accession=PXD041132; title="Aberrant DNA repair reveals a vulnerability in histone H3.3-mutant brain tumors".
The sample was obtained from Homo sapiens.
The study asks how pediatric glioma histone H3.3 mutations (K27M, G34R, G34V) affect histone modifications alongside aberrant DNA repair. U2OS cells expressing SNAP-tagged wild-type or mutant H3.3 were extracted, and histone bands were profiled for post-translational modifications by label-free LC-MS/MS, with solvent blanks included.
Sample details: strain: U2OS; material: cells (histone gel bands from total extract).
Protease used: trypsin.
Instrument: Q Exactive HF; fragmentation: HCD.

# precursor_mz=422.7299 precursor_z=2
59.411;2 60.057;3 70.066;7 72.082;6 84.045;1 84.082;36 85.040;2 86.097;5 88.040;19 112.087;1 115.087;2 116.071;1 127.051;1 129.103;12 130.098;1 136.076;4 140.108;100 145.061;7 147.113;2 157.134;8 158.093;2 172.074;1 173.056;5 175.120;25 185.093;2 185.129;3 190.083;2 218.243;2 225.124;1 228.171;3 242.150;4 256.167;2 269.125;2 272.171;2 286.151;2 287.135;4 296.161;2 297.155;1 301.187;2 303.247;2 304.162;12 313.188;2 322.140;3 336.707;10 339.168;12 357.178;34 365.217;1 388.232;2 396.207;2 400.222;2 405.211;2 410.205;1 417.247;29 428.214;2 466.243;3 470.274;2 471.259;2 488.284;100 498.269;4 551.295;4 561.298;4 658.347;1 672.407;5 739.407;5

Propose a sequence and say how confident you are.
1. DGK[+56.0262]ALER (0.90)

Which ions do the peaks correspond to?
y4 (488.284), b3 (357.178), y3 (417.247), y1 (175.120), a1 (88.040), y2 (304.162), b3-H2O (339.168), y5++ (336.707), internal AL-CO (157.134), a2 (145.061), b2 (173.056), imm L/I (86.097), y5 (672.407), y2-NH3 (287.135), internal GK[+56.0262] (242.150), internal AL (185.129), internal K[+56.0262]A-CO (228.171), internal GK[+56.0262]A (313.188), internal K[+56.0262]A (256.167), y4-NH3 (471.259), b4 (428.214), y1-NH3 (158.093), y4-H2O (470.274), y3-NH3 (400.222), y2-H2O (286.151), imm R-NH3 (112.087), b4-H2O (410.205), y6++ (365.217), imm E-H2O (84.045)

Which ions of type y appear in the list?
y1, y2, y3, y4, y5 and y6.

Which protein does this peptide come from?
Protein disulfide-isomerase A3 (PDIA3, P30101), residues 345 to 351.